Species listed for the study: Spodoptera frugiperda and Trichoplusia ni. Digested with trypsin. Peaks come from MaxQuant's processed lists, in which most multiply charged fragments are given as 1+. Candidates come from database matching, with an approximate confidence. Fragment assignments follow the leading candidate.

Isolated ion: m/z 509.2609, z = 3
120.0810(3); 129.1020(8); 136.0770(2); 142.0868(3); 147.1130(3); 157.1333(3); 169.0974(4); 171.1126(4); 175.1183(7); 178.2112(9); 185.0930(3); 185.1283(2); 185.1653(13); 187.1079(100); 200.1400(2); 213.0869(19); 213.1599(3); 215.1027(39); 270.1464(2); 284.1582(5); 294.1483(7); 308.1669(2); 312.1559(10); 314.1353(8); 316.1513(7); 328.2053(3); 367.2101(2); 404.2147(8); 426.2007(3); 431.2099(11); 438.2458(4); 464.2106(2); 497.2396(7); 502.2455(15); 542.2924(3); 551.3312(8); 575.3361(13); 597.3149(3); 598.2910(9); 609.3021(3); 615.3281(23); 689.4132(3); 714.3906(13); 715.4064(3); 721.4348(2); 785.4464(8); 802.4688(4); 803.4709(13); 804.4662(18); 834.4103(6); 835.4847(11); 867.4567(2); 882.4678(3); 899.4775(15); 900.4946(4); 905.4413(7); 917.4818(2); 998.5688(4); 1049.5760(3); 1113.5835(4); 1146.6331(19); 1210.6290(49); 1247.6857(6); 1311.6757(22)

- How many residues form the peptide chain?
  Length: 14 residues.

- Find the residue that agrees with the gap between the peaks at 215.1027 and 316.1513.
  They sit 101.0486 apart, and that matches threonine (T) (residue mass 101.0477).

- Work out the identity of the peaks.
  147.1130 → y1
294.1483 → y2
431.2099 → y3
502.2455 → y4
615.3281 → y5
308.1669 → y5(2+)
714.3906 → y6
899.4775 → y8
1113.5835 → y10
1210.6290 → y11
404.2147 → y11(3+)
1311.6757 → y12
215.1027 → b2
316.1513 → b3
129.1020 → y1-H2O
367.2101 → y3-CH4SO
438.2458 → y4-CH4SO
551.3312 → y5-CH4SO
721.4348 → y7-CH4SO
835.4847 → y8-CH4SO
1049.5760 → y10-CH4SO
1146.6331 → y11-CH4SO
187.1079 → a2
157.1333 → int. LA-CO
171.1126 → int. AV
185.0930 → int. PD-CO
185.1283 → int. LA
185.1653 → int. VL-CO
213.0869 → int. PD
213.1599 → int. VL
312.1559 → int. PDV
314.1353 → int. TPD
426.2007 → int. PDVN
497.2396 → int. PDVNA

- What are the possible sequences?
  1. DVTPDVNAVLAHM[Oxidation]K (confident)